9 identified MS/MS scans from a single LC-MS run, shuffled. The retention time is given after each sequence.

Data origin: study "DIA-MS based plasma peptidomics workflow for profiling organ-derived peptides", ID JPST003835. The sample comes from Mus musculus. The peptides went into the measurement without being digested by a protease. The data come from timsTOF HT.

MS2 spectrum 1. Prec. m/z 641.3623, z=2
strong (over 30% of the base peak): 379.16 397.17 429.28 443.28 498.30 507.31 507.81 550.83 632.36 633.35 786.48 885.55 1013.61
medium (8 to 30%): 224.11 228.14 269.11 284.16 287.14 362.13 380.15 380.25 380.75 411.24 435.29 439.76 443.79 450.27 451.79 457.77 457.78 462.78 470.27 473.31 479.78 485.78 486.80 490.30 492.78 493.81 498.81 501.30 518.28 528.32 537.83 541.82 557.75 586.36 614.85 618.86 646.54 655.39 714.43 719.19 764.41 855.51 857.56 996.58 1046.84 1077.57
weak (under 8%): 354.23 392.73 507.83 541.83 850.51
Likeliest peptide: SKRLTSLVQSY
Confidence: very strong
Next best: n/a
Interpreted peaks:
m/z 550.83: b(10)++
m/z 885.55: b(8)
m/z 507.31: b(9)++
m/z 397.17: y(3)
m/z 498.30: b(9)-H2O++
m/z 443.28: b(8)++
m/z 1013.61: b(9)
m/z 379.16: y(3)-H2O
m/z 786.48: b(7)
m/z 632.36: precursor-H2O++
m/z 857.56: a(8)
m/z 269.11: y(2)
m/z 541.82: b(10)-H2O++
m/z 655.39: b(6)-H2O
m/z 380.15: y(3)-NH3
m/z 996.58: b(9)-NH3
m/z 586.36: b(5)
m/z 354.23: b(3)-H2O
tR = 17.9 min

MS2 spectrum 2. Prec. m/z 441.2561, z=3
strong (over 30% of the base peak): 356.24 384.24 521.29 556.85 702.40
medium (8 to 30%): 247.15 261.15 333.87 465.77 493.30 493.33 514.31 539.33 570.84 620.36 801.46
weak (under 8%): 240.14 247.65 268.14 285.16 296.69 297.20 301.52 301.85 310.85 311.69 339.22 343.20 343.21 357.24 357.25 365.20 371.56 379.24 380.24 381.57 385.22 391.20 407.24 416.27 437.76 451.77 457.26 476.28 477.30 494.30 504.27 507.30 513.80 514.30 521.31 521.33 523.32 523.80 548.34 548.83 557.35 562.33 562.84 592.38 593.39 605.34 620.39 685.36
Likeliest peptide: RQVHVPRGPLY
Confidence: very strong
Next best: n/a
Interpreted peaks:
m/z 702.40: y(6)
m/z 521.29: b(4)
m/z 384.24: b(3)
m/z 356.24: a(3)
m/z 493.30: a(4)
m/z 570.84: b(10)++
m/z 801.46: y(7)
m/z 620.36: b(5)
m/z 465.77: b(8)++
m/z 261.15: b(4)++
m/z 514.30: b(9)++
m/z 457.26: b(8)-NH3++
m/z 504.27: b(4)-NH3
m/z 605.34: y(5)
m/z 268.14: b(2)-NH3
m/z 562.33: b(10)-NH3++
m/z 365.20: QVH internal
tR = 14.4 min

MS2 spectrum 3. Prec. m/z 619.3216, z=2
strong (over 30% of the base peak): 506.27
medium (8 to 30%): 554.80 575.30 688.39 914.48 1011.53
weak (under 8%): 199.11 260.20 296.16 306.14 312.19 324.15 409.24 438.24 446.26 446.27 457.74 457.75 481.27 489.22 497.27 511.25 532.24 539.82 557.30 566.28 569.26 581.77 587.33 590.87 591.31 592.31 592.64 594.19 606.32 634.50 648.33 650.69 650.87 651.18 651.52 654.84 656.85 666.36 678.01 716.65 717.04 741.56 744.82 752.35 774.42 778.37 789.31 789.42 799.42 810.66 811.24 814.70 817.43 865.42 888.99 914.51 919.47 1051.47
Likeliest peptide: EPPPEIEGEIK
Confidence: very strong
Next best: n/a
Interpreted peaks:
m/z 506.27: y(9)++
m/z 914.48: y(8)
m/z 1011.53: y(9)
m/z 554.80: y(10)++
m/z 575.30: y(5)
m/z 688.39: y(6)
m/z 817.43: y(7)
m/z 532.24: b(5)-H2O
m/z 199.11: a(2)
m/z 324.15: b(3)
m/z 566.28: PPEIE internal
m/z 446.26: y(4)
m/z 306.14: b(3)-H2O
m/z 296.16: a(3)
m/z 457.74: y(8)++
m/z 799.42: y(7)-H2O
m/z 497.27: y(9)-H2O++
m/z 557.30: y(5)-H2O
m/z 260.20: y(2)
tR = 18.9 min

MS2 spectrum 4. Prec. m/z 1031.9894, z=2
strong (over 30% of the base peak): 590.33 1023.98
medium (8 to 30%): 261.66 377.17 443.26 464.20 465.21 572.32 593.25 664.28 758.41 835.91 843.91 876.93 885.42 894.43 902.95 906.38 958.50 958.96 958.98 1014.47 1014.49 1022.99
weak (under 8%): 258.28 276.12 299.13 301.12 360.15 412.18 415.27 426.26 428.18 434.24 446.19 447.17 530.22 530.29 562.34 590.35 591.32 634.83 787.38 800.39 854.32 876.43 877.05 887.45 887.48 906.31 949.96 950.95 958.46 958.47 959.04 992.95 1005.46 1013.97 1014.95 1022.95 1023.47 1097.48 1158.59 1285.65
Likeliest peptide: KGSVAFPAENGVQNAESTQE
Confidence: very strong
Next best: n/a
Interpreted peaks:
m/z 590.33: b(6)
m/z 885.42: b(18)-H2O++
m/z 1022.99: precursor-H2O++
m/z 377.17: y(3)
m/z 443.26: b(5)
m/z 464.20: y(4)
m/z 843.91: b(17)++
m/z 664.28: y(6)
m/z 894.43: b(18)++
m/z 572.32: b(6)-H2O
m/z 593.25: y(5)
m/z 906.38: y(8)
m/z 758.41: b(8)
m/z 276.12: y(2)
m/z 446.19: y(4)-H2O
m/z 958.46: b(19)++
m/z 1023.47: precursor-NH3++
m/z 1005.46: y(9)
m/z 887.45: b(9)
m/z 1285.65: b(13)
m/z 949.96: b(19)-NH3++
m/z 447.17: y(4)-NH3
m/z 301.12: ENG internal
m/z 415.27: a(5)
m/z 412.18: PAEN internal
m/z 800.39: b(16)++
tR = 19.0 min

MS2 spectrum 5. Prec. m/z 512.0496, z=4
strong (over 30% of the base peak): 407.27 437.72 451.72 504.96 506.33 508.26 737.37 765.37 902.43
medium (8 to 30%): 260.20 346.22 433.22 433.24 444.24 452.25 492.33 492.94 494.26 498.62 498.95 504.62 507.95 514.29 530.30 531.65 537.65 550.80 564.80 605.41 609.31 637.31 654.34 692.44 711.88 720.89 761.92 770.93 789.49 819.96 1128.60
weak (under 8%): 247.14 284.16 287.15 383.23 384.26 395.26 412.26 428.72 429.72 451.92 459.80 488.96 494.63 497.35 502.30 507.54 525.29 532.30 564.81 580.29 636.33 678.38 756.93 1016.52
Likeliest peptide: [Acetyl]-SFRFGQHLIKPSVVFLK
Confidence: very strong
Next best: n/a
Interpreted peaks:
m/z 765.37: b(6)
m/z 451.72: b(7)++
m/z 407.27: y(3)
m/z 508.26: b(8)++
m/z 737.37: a(6)
m/z 902.43: b(7)
m/z 506.33: y(4)
m/z 692.44: y(6)
m/z 789.49: y(7)
m/z 637.31: b(5)
m/z 260.20: y(2)
m/z 609.31: a(5)
m/z 346.22: VVF internal
m/z 530.30: PSVVF internal
m/z 564.80: b(9)++
m/z 433.22: b(3)
m/z 720.89: b(12)++
m/z 819.96: b(14)++
m/z 605.41: y(5)
m/z 1128.60: b(9)
m/z 711.88: b(12)-H2O++
m/z 492.33: HLIK internal
m/z 433.24: SVVF internal
m/z 383.23: PSVV internal
m/z 451.92: b(11)+++
m/z 580.29: b(4)
m/z 247.14: VF internal
m/z 284.16: PSV internal
m/z 507.54: precursor-H2O++++
tR = 37.7 min

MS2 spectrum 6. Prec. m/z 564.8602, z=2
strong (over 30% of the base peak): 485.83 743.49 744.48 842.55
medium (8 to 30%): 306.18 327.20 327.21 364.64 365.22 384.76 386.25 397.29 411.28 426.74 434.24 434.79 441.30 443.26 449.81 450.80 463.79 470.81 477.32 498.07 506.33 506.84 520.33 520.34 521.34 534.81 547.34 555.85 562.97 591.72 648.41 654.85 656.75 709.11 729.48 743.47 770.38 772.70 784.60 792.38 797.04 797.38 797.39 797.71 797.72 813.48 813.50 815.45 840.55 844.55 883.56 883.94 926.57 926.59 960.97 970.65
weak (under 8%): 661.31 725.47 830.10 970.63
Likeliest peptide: SAKVTRLGLLA
Confidence: very strong
Next best: n/a
Interpreted peaks:
m/z 842.55: y(8)
m/z 485.83: y(9)++
m/z 521.34: y(10)++
m/z 926.57: b(9)
m/z 463.79: b(9)++
m/z 520.33: b(10)++
m/z 743.47: y(7)
m/z 813.50: b(8)
m/z 970.65: y(9)
m/z 386.25: b(4)
m/z 477.32: y(9)-NH3++
m/z 555.85: precursor-H2O++
m/z 725.47: y(7)-H2O
tR = 22.6 min

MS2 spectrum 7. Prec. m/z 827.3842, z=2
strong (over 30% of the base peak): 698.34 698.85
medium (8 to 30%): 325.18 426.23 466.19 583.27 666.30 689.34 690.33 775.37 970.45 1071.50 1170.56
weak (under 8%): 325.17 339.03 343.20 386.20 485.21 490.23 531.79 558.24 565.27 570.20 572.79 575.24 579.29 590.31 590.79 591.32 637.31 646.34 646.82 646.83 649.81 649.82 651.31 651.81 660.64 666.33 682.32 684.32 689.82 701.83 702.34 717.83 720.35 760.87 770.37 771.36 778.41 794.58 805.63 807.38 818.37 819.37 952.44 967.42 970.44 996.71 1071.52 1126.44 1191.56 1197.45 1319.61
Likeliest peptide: EEPQVTYSKQETQS
Confidence: very strong
Next best: n/a
Interpreted peaks:
m/z 698.85: y(12)++ M+1
m/z 698.34: y(12)++
m/z 466.19: b(4)-H2O
m/z 325.18: PQV internal
m/z 970.45: y(8)
m/z 1071.50: y(9)
m/z 426.23: PQVT internal
m/z 666.30: b(6)-H2O
m/z 689.34: y(12)-H2O++
m/z 583.27: b(5)
m/z 1170.56: y(10)
m/z 689.82: y(12)-NH3++
m/z 807.38: y(7)
m/z 818.37: precursor-H2O++
m/z 684.32: b(6)
m/z 720.35: y(6)
m/z 952.44: y(8)-H2O
m/z 386.20: KQE internal
m/z 651.81: b(11)-H2O++ M+1
m/z 649.81: y(11)++
m/z 701.83: b(12)-H2O++
m/z 702.34: y(6)-H2O
m/z 1319.61: b(11)
m/z 651.31: b(11)-H2O++
tR = 9.5 min

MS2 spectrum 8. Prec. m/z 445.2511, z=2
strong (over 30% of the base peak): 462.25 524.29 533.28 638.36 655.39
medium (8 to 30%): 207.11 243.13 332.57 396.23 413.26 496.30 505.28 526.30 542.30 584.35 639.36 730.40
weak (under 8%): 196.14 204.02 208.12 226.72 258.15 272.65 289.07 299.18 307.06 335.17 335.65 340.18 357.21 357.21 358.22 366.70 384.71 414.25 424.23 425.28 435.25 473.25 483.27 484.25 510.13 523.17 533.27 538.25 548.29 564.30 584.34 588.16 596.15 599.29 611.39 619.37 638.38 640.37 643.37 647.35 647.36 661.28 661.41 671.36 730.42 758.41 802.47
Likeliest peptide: SFARAPQL
Confidence: very strong
Next best: n/a
Interpreted peaks:
m/z 655.39: y(6)
m/z 533.28: b(5)
m/z 462.25: b(4)
m/z 638.36: y(6)-NH3
m/z 207.11: a(2)
m/z 730.40: a(7)
m/z 505.28: a(5)
m/z 584.35: y(5)
m/z 243.13: y(2)-NH3
m/z 758.41: b(7)
m/z 802.47: y(7)
m/z 340.18: y(3)-NH3
m/z 357.21: y(3)
tR = 19.3 min

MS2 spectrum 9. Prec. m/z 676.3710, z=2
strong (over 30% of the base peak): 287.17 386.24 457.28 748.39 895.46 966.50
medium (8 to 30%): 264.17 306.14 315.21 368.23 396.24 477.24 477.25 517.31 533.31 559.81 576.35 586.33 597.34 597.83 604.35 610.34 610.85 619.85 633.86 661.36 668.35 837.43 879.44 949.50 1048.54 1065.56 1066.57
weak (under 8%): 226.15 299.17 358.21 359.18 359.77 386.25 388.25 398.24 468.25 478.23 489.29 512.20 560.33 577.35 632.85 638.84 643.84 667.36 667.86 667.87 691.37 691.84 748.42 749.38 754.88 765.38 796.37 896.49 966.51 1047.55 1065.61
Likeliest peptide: SAKVAFSAIRSTN
Confidence: very strong
Next best: n/a
Interpreted peaks:
m/z 966.50: y(9)
m/z 895.46: y(8)
m/z 386.24: b(4)
m/z 287.17: b(3)
m/z 457.28: b(5)
m/z 748.39: y(7)
m/z 597.34: y(11)++
m/z 604.35: b(6)
m/z 1066.57: y(10) M+1
m/z 1065.56: y(10)
m/z 661.36: y(6)
m/z 368.23: b(4)-H2O
m/z 610.34: b(12)++
m/z 576.35: a(6)
m/z 586.33: b(6)-H2O
m/z 1048.54: y(10)-NH3
m/z 477.24: y(4)
m/z 559.81: b(11)++
m/z 667.86: precursor-NH3++
m/z 667.87: precursor-H2O++ M+1
m/z 632.85: y(12)++
m/z 667.36: precursor-H2O++
m/z 691.37: b(7)
m/z 1047.55: y(10)-H2O
tR = 15.6 min